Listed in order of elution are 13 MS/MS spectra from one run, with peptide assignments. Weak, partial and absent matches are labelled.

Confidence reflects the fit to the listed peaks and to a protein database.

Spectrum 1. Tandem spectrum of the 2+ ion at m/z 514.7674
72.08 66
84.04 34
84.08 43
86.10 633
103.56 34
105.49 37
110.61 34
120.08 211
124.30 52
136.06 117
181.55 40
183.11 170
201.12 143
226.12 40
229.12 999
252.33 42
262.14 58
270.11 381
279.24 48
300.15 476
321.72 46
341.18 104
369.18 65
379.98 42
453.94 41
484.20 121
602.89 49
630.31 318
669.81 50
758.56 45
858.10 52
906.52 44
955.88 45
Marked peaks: {"72.08": "imm(V)", "84.08": "imm(K-NH3)", "86.10": "imm(L/I)", "201.12": "a(2)", "229.12": "b(2)", "262.14": "y(2)", "270.11": "PGD internal", "300.15": "b(3)", "369.18": "VPGD internal", "484.20": "PGDVD internal", "630.31": "y(6)"}
Top candidate: LDAVPGDVDK
Conf.: strong
Modifications: none

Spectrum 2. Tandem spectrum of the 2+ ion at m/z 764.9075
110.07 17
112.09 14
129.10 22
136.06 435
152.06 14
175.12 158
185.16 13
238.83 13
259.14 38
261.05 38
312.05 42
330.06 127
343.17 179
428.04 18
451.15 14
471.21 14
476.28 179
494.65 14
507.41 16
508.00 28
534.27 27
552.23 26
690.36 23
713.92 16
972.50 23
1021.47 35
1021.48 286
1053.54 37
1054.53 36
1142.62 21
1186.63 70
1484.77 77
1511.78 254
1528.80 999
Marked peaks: {"112.09": "imm(R-NH3)", "175.12": "y(1)", "259.14": "y(2)-NH3", "343.17": "b(3)", "476.28": "y(4)", "972.50": "y(9)", "1053.54": "b(10)", "1186.63": "y(11)", "1528.80": "precursor"}
Top candidate: RADITPANVDTVTR
Conf.: strong
Modifications: none

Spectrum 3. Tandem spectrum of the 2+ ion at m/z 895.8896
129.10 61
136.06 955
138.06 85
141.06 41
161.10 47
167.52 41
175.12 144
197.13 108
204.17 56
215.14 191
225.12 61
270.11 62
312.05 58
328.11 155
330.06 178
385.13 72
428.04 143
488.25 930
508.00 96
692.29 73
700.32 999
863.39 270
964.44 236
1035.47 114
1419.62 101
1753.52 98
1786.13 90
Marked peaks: {"175.12": "y(1)", "215.14": "a(2)", "225.12": "b(2)-H2O", "270.11": "GPD internal", "328.11": "PDD internal", "488.25": "y(4)", "700.32": "y(6)", "863.39": "y(7)", "964.44": "y(8)", "1035.47": "y(9)", "1419.62": "y(13)"}
Top candidate: ELEGPDDATYPDSPER
Conf.: strong
Modifications: none

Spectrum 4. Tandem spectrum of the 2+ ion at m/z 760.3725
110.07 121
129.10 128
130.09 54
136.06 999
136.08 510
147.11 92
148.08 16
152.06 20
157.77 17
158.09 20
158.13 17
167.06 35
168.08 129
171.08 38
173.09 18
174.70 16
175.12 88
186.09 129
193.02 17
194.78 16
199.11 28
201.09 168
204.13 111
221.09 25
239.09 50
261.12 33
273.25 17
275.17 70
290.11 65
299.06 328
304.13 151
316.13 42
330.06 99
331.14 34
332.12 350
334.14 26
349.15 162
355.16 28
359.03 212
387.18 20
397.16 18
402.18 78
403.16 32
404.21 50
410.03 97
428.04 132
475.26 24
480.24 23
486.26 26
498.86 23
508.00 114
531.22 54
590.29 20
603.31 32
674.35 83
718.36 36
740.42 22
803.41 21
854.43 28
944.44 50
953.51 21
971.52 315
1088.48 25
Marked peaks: {"129.10": "y(1)-H2O", "130.09": "y(1)-NH3", "136.08": "imm(Y)", "147.11": "y(1)", "158.09": "a(2)", "168.08": "b(2)-H2O", "173.09": "AE-CO internal", "186.09": "b(2)", "201.09": "AE internal", "204.13": "y(2)", "275.17": "y(3)", "331.14": "b(3)-H2O", "332.12": "b(3)-NH3", "349.15": "b(3)", "387.18": "y(4)-NH3", "402.18": "b(4)-H2O", "403.16": "b(4)-NH3", "404.21": "y(4)", "475.26": "y(5)", "486.26": "y(10)++", "531.22": "b(5)-H2O", "603.31": "y(6)", "674.35": "y(7)", "953.51": "y(10)-H2O", "971.52": "y(10)"}
Top candidate: QGYAEPSLAQAEAGK
Conf.: very strong
Modifications: none

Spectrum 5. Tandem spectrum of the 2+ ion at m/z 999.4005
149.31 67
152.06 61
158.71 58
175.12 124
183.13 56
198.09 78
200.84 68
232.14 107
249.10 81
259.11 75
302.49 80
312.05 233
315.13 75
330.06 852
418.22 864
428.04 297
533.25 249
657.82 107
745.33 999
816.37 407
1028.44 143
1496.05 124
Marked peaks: {"175.12": "y(1)", "198.09": "b(2)-H2O", "232.14": "y(2)", "418.22": "y(3)", "533.25": "y(4)", "745.33": "y(6)", "816.37": "y(7)", "1028.44": "y(9)-CH4SO"}
Top candidate: QSFDDGQQM(ox)EAPDDWGR
Conf.: strong
Modifications: oxidation on M9

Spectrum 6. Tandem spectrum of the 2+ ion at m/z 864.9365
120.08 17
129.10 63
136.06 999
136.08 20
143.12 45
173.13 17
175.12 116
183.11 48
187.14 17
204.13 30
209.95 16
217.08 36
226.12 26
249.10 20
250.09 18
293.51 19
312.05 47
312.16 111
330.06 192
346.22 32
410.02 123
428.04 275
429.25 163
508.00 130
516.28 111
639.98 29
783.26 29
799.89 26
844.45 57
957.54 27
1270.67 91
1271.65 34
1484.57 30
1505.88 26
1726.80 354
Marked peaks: {"129.10": "y(1)-H2O", "173.13": "a(2)", "183.11": "b(2)-H2O", "204.13": "y(2)", "312.16": "b(3)-H2O", "429.25": "y(4)", "516.28": "y(5)", "844.45": "y(8)", "957.54": "y(9)", "1270.67": "y(12)"}
Top candidate: LSEEPSELSQLSPQGK
Conf.: strong
Modifications: none

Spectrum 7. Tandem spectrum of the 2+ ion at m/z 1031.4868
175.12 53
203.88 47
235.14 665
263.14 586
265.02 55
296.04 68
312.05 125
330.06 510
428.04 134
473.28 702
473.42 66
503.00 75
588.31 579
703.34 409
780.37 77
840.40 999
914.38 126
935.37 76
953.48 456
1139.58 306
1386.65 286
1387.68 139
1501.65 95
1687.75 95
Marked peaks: {"175.12": "y(1)", "235.14": "a(2)", "263.14": "b(2)", "473.28": "y(4)", "588.31": "y(5)", "703.34": "y(6)", "840.40": "y(7)", "953.48": "y(8)", "1139.58": "y(10)", "1386.65": "y(12)"}
Top candidate: VYLNADSC(cam)SVIHDDALNR
Conf.: very strong
Modifications: carbamidomethylation on C8

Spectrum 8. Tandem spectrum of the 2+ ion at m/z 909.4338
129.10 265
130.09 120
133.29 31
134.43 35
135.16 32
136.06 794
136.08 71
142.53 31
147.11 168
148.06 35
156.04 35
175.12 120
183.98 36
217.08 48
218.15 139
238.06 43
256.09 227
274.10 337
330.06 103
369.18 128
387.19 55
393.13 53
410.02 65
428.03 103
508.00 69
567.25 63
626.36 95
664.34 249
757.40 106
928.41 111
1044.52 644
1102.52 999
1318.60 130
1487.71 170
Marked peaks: {"175.12": "y(1)", "256.09": "b(3)-H2O", "274.10": "b(3)", "369.18": "b(4)-H2O", "387.19": "b(4)", "664.34": "y(5)", "1102.52": "y(9)", "1318.60": "y(11)"}
Top candidate: DGTLISEPPEDFQVDR
Conf.: strong
Modifications: none

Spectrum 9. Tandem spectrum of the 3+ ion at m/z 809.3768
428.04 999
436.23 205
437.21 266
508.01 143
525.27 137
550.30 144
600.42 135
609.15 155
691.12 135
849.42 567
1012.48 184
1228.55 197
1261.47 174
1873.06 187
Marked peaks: {"437.21": "y(3)", "525.27": "b(5)-H2O", "550.30": "y(4)", "849.42": "y(7)", "1012.48": "y(8)", "1228.55": "y(10)"}
Top candidate: EIQTAYLESYSEYGQNIFDR
Conf.: strong
Modifications: none

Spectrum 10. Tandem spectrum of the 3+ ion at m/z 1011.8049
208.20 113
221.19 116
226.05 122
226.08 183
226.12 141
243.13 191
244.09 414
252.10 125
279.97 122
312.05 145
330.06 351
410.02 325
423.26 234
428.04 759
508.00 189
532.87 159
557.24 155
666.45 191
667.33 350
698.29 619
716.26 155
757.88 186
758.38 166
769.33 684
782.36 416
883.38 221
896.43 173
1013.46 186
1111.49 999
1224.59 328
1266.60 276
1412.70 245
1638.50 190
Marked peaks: {"226.08": "NE-H2O internal", "243.13": "LE internal", "244.09": "NE internal", "423.26": "y(3)", "667.33": "y(5)", "698.29": "b(7)", "769.33": "b(8)", "782.36": "y(6)", "883.38": "b(9)", "896.43": "y(16)-H2O++", "1111.49": "b(11)", "1224.59": "b(12)", "1266.60": "y(10)"}
Top candidate: HMTADAAANEVIDGQATALEELDDEYLK
Conf.: strong
Modifications: none

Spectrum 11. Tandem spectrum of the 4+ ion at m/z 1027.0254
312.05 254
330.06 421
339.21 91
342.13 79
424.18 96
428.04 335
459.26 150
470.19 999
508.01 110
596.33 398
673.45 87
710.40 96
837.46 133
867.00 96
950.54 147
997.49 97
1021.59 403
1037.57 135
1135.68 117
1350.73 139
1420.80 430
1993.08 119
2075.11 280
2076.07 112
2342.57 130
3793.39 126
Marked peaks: {"339.21": "PQI internal", "459.26": "y(4)", "470.19": "b(5)", "596.33": "y(5)", "837.46": "y(7)", "867.00": "y(16)++", "950.54": "y(8)", "1021.59": "y(9)", "1037.57": "y(19)++", "1420.80": "y(13)"}
Top candidate: (pyro)-QAADTPQIQQLQQQVEQNPEDAQLASQLALQLHQVGR
Conf.: strong
Modifications: cyclisation to pyroglutamate on the N-terminus

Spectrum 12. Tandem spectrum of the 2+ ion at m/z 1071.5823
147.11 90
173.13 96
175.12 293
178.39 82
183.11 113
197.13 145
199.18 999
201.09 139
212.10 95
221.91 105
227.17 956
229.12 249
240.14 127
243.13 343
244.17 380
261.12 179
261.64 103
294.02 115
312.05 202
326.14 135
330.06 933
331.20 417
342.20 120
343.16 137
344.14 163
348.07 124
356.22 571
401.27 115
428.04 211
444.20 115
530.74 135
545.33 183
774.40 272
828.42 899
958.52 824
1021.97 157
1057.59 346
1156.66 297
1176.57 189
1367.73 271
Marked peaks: {"147.11": "y(1)", "199.18": "a(2)", "227.17": "b(2)", "229.12": "EV internal", "243.13": "LE internal", "244.17": "y(2)", "326.14": "EVD-H2O internal", "331.20": "y(3)", "342.20": "LEV internal", "343.16": "IND internal", "344.14": "EVD internal", "356.22": "b(3)", "545.33": "y(5)", "774.40": "y(7)", "958.52": "y(9)", "1057.59": "y(10)", "1156.66": "y(11)"}
Top candidate: LLEVDSSLEVVAINDLTSPK
Conf.: very strong
Modifications: none

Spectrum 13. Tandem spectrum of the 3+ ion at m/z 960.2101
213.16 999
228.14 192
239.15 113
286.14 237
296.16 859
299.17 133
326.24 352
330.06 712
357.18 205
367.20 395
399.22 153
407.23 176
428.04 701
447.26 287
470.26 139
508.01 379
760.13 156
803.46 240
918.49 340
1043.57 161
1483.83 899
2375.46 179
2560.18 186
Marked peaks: {"213.16": "b(2)", "286.14": "DGL internal", "326.24": "b(3)", "357.18": "LADG internal", "399.22": "VLAD internal", "447.26": "y(5)", "803.46": "y(9)", "918.49": "y(10)", "1483.83": "y(15)"}
Top candidate: LVLADGLIDASAQKPELIIDAATLTGAAK
Conf.: weak

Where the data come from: Runs appear to be phosphoproteomic analyses (HAMMOC phosphopeptide enrichment) of Klebsiella pneumoniae and a magA-related sample. Enzymatic digestion was performed using trypsin.